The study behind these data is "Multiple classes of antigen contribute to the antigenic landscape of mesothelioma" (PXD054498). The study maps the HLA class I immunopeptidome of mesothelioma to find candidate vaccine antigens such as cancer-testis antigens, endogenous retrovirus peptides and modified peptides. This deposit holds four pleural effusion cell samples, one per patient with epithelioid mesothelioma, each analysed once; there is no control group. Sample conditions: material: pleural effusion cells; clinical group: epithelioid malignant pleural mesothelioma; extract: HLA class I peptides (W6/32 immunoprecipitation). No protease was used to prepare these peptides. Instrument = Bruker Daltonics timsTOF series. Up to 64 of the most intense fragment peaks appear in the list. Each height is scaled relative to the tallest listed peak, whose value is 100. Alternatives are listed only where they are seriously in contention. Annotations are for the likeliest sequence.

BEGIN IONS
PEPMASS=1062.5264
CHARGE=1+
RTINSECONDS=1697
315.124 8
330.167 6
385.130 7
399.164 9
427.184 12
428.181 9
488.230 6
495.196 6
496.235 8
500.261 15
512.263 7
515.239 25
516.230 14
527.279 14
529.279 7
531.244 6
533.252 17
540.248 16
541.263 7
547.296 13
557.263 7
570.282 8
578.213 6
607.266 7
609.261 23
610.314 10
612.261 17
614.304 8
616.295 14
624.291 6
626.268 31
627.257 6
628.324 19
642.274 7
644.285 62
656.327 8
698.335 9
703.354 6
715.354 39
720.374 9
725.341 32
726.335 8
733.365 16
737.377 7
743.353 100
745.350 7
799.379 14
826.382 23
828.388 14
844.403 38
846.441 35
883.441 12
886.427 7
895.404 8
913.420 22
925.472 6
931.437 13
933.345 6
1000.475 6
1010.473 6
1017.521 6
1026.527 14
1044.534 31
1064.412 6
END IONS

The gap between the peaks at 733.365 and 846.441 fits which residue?
The spacing comes out at 113.076. That corresponds to leucine or isoleucine (L/I), residue mass 113.084.

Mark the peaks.
547.296 is y5+; 733.365 is y7+; 846.441 is y8+; 330.167 is b3+; 516.230 is b5+; 644.285 is b6+; 743.353 is b7+; 844.403 is b8+; 931.437 is b9+; 529.279 is y5-H2O+; 715.354 is y7-H2O+; 626.268 is b6-H2O+; 627.257 is b6-NH3+; 725.341 is b7-H2O+; 726.335 is b7-NH3+; 826.382 is b8-H2O+; 913.420 is b9-H2O+; 488.230 is a5+; 616.295 is a6+; 1044.534 is parent-H2O+; 315.124 is GEQ internal

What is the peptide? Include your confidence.
SEIGEQVTSL
Chance of being right: 99%

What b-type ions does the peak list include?
b3, b5, b6, b7, b8 and b9.

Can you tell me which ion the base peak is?
The peak at m/z 743.353 belongs to b7+, i.e. the first 7 residues (SEIGEQV), charge 1+.

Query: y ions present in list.
y5, y7 and y8.

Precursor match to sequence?
With a calculated m/z of 1062.5313, the error comes to -4.7 ppm.